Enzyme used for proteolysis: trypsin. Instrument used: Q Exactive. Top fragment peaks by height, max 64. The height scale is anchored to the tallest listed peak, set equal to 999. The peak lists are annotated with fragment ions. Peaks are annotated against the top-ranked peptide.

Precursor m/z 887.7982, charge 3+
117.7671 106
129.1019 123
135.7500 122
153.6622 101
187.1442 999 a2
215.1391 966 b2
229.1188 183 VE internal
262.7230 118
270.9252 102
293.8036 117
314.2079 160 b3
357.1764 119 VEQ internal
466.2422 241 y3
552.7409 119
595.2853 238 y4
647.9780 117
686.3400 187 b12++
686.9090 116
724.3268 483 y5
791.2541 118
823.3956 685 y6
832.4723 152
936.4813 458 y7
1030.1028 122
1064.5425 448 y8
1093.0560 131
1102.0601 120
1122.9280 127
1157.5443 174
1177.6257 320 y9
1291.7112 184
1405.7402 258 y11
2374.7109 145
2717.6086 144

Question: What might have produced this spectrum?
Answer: TLVEQQDNSIKDLLQIVEEQYR - 99%